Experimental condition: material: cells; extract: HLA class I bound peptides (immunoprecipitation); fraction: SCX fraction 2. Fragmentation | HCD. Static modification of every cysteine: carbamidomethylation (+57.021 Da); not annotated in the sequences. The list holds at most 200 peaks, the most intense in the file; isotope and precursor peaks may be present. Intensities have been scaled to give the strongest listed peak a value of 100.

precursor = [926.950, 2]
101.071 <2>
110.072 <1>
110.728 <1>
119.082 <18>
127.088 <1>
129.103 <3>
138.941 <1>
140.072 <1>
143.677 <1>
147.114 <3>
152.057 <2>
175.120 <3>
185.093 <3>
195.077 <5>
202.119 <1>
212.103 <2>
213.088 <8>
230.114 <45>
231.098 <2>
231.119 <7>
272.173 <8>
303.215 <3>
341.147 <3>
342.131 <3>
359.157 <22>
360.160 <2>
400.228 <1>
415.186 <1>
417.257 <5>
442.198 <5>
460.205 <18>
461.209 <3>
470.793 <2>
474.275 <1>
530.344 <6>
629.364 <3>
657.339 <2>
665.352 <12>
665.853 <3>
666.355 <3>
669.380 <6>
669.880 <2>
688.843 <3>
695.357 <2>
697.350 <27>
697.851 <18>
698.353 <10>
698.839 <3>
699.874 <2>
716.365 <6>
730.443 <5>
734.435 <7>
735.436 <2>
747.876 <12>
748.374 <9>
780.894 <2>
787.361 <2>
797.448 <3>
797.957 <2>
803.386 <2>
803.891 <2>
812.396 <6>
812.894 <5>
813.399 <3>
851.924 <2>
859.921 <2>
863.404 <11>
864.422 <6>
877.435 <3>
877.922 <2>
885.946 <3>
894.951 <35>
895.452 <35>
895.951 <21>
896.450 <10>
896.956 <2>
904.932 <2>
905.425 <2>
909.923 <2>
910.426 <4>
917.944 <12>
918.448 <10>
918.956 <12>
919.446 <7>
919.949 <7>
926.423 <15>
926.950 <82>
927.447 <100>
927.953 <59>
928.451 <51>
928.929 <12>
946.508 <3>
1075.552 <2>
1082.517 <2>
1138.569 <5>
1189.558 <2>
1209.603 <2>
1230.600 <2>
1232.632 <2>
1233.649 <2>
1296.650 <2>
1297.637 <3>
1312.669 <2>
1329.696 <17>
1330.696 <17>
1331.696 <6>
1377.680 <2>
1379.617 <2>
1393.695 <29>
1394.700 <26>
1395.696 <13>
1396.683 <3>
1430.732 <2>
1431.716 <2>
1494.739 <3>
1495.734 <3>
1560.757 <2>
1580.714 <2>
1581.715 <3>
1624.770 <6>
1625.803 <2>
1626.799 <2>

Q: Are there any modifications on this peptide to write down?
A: Yes, list oxidation on M9.

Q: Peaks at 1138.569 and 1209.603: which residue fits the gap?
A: The gap equals 71.034 and corresponds to alanine (A), which has a residue mass of 71.037.

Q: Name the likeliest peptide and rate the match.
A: TQETPSAQM(ox)EGFLNRK (0.99)

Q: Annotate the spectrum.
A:
ion	m/z
immonium Q	101.071
y1-18	129.103
y1	147.114
PS internal	185.093
a2	202.119
b2-18	212.103
b2-17	213.088
b2	230.114
ET internal	231.098
b2 M+1	231.119
y2	303.215
b3-18	341.147
b3-17	342.131
b3	359.157
b3 M+1	360.160
y3-17	400.228
ETPS internal	415.186
y3	417.257
b4-18	442.198
b4	460.205
b4 M+1	461.209
y4	530.344
y12-64^2	665.352
y12-64^2 M+1	665.853
y12-64^2 M+2	666.355
y12-17^2	688.843
y12^2	697.350
y12^2 M+1	697.851
y12^2 M+2	698.353
y6	734.435
y6 M+1	735.436
y13^2	747.876
y13^2 M+1	748.374
y14-18^2	803.386
y14-18^2 M+1	803.891
y14^2	812.396
y14^2 M+1	812.894
y14^2 M+2	813.399
precursor-64^2	894.951
precursor-64^2 M+1	895.452
precursor-64^2 M+2	895.951
precursor-64^2 M+3	896.450
precursor-18^2	917.944
precursor-18^2 M+1	918.448
precursor-18^2 M+2	918.956
b9-64	926.423
precursor^2	926.950
precursor^2 M+1	927.447
precursor^2 M+2	927.953
precursor^2 M+3	928.451
y8-64	946.508
y9	1138.569
y10	1209.603
y11	1296.650
y12-64	1329.696
y12-64 M+1	1330.696
y12-64 M+2	1331.696
y12	1393.695
y12 M+1	1394.700
y12 M+2	1395.696
y13	1494.739
y13 M+1	1495.734

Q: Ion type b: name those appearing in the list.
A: b2, b3 and b4.

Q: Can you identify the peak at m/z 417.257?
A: m/z 417.257 corresponds to y3, i.e. the last 3 residues (NRK), charge 1+.

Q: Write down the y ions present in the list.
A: y1, y2, y3, y4, y6, y9, y10, y11, y12, y13 and y14.